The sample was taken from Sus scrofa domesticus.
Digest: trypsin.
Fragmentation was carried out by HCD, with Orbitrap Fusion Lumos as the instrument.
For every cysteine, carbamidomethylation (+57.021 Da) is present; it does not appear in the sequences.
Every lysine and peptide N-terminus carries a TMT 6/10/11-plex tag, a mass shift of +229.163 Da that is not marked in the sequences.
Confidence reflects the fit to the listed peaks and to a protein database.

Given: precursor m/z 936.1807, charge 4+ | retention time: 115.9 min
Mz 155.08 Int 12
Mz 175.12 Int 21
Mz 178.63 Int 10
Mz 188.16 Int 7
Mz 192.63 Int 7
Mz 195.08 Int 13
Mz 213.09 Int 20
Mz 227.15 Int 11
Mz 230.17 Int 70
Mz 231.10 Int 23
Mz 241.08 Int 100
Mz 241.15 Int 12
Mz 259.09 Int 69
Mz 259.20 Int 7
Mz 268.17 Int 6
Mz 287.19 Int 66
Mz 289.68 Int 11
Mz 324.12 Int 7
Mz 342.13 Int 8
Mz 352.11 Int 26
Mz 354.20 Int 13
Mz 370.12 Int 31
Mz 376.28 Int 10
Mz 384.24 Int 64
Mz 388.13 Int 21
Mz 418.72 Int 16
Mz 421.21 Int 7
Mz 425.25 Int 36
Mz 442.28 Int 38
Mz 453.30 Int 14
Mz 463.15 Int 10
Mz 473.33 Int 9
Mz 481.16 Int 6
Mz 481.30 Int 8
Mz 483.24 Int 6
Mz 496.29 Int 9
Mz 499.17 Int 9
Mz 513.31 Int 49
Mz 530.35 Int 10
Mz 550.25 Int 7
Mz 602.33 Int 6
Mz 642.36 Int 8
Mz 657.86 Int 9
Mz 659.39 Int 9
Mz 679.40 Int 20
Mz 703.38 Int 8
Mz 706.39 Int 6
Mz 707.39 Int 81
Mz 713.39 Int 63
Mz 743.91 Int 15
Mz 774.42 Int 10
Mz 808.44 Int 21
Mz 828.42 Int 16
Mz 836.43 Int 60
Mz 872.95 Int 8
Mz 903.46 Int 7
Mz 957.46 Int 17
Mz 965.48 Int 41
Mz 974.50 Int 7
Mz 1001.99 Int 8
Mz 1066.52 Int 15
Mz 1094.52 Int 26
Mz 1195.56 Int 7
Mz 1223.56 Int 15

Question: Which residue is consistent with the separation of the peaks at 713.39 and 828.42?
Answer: Spacing 115.03 -> aspartate (D), residue mass 115.03.

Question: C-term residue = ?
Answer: That is arginine (R).

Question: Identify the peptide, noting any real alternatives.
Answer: GPPPEEEEEEEEEEEEEATKEDAEAPGIR
Assignment confidence: high

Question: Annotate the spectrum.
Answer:
241.08,int. EE-H2O
707.39,b5
230.17,tag ion
259.09,int. EE
287.19,b1
384.24,b2
713.39,y7
836.43,b6
513.31,y5
965.48,b7
442.28,y4
425.25,y4-NH3
370.12,int. EEE-H2O
1094.52,b8
231.10,int. EE-CO
808.44,a6
388.13,int. EEE
175.12,y1
679.40,a5
957.46,y9
828.42,y8
1066.52,y17 2+
1223.56,b9
743.91,y12 2+
453.30,a3
155.08,int. PG
530.35,int. ATK
657.86,y10 2+
659.39,int. EATK
496.29,y5-NH3
642.36,y6
1001.99,y16 2+
872.95,y14 2+
703.38,int. TKED
481.30,b3
421.21,int. PPPE
259.20,a1
1195.56,y19 2+
550.25,int. PPPEE
268.17,int. PGI
602.33,int. KED

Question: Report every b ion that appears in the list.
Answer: b1, b2, b3, b5, b6, b7, b8 and b9.

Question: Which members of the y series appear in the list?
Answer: y1, y4, y5, y6, y7, y8, y9, y10, y12, y14, y16, y17 and y19.